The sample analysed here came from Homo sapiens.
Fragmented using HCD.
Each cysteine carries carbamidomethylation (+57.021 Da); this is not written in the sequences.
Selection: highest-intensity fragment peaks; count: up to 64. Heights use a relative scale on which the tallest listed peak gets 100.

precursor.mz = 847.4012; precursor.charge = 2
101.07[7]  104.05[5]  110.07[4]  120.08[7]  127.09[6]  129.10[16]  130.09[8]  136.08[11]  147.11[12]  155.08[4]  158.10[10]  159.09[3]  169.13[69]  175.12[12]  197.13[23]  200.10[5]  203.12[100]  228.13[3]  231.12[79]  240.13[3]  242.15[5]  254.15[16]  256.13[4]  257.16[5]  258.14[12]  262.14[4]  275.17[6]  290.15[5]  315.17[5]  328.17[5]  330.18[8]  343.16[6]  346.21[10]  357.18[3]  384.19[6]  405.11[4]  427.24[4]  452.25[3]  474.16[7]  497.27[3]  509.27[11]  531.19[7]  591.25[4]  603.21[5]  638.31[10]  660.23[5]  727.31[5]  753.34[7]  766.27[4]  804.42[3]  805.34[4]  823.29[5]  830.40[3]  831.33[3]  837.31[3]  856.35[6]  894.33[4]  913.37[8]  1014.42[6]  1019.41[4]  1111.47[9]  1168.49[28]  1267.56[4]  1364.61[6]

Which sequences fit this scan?
MVVPVGPTCDEYAQK, 99%

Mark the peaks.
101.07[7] [Imm-Q]  104.05[5] [Imm-M]  110.07[4] [n/a]  120.08[7] [n/a]  127.09[6] [internal GP-CO]  129.10[16] [y1-H2O+]  130.09[8] [y1-NH3+]  136.08[11] [Imm-Y]  147.11[12] [y1+]  155.08[4] [internal GP]  158.10[10] [n/a]  159.09[3] [n/a]  169.13[69] [internal VP-CO]  175.12[12] [n/a]  197.13[23] [internal VP]  200.10[5] [internal AQ]  203.12[100] [a2+]  228.13[3] [n/a]  231.12[79] [b2+]  240.13[3] [n/a]  242.15[5] [n/a]  254.15[16] [internal PVG]  256.13[4] [internal GPT]  257.16[5] [y2-H2O+]  258.14[12] [y2-NH3+]  262.14[4] [n/a]  275.17[6] [y2+]  290.15[5] [n/a]  315.17[5] [n/a]  328.17[5] [n/a]  330.18[8] [b3+]  343.16[6] [n/a]  346.21[10] [y3+]  357.18[3] [n/a]  384.19[6] [n/a]  405.11[4] [internal CDE]  427.24[4] [b4+]  452.25[3] [internal PVGPT]  474.16[7] [internal PTCD]  497.27[3] [n/a]  509.27[11] [y4+]  531.19[7] [n/a]  591.25[4] [n/a]  603.21[5] [internal PTCDE]  638.31[10] [y5+]  660.23[5] [n/a]  727.31[5] [n/a]  753.34[7] [y6+]  766.27[4] [internal PTCDEY]  804.42[3] [n/a]  805.34[4] [n/a]  823.29[5] [n/a]  830.40[3] [n/a]  831.33[3] [n/a]  837.31[3] [n/a]  856.35[6] [n/a]  894.33[4] [n/a]  913.37[8] [y7+]  1014.42[6] [y8+]  1019.41[4] [n/a]  1111.47[9] [y9+]  1168.49[28] [y10+]  1267.56[4] [y11+]  1364.61[6] [y12+]